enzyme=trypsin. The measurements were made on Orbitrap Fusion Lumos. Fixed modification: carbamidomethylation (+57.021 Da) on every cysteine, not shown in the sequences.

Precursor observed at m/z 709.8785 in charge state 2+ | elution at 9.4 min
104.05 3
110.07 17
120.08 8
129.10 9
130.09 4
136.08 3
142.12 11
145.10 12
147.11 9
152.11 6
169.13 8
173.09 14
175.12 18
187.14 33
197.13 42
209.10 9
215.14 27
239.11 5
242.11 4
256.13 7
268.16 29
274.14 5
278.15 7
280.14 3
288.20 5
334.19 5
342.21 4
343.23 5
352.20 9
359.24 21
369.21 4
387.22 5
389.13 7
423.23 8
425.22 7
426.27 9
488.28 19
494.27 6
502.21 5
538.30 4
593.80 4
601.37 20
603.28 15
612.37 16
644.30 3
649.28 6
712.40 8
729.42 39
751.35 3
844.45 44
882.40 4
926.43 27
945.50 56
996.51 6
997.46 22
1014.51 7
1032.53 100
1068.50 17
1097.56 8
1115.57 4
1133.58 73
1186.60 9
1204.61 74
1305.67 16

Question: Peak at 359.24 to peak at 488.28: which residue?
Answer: Between the peaks lies a gap of 129.04, matching glutamate (E), for which the residue mass is 129.04.

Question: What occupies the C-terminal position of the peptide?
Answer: R = arginine.

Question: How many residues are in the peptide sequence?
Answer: Residue count: 13.

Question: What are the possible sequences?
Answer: {"LTATSTDQLEALR": "near certain, 99%"}

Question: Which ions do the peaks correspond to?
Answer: 175.12 = y1, 288.20 = y2, 359.24 = y3, 488.28 = y4, 601.37 = y5, 729.42 = y6, 844.45 = y7, 945.50 = y8, 1032.53 = y9, 1133.58 = y10, 1204.61 = y11, 1305.67 = y12, 215.14 = b2, 387.22 = b4, 712.40 = y6-NH3, 1115.57 = y10-H2O, 1186.60 = y11-H2O, 593.80 = y11-H2O 2+, 197.13 = b2-H2O, 268.16 = b3-H2O, 369.21 = b4-H2O, 187.14 = a2, 145.10 = int TA-CO, 173.09 = int TA, 256.13 = int TAT-H2O, 274.14 = int TAT

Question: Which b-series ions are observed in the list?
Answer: b2 and b4.

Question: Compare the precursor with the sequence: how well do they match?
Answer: The error is +0.8 ppm relative to the theoretical m/z of 709.8779.